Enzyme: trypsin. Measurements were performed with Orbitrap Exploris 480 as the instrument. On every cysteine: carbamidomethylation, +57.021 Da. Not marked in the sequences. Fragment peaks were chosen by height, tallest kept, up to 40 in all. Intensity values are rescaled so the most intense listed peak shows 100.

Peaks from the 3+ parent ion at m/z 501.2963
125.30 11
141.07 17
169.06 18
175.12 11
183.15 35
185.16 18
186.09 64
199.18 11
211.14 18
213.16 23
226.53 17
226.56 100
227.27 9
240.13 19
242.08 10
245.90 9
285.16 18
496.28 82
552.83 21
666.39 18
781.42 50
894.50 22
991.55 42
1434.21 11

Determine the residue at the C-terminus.
Arginine, symbol R.

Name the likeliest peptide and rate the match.
ANVLLPLDTYVKR
Confidence in the match: 99%

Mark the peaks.
b2-NH3 (169.06), y1 (175.12), int(LP-CO) (183.15), int(VL-CO) (185.16), b2 (186.09), int(LP) (211.14), int(VL) (213.16), b3 (285.16), y8++ (496.28), y9++ (552.83), y5 (666.39), y6 (781.42), y7 (894.50), y8 (991.55)

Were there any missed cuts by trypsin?
After K12; 1 in total.

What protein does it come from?
ABC transporter substrate-binding protein (CBS1_05495, A0ABX5QRX1), residues 96 to 108.

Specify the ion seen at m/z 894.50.
The peak at m/z 894.50 is assigned to y7, which represents the last 7 residues (LDTYVKR), charge 1+.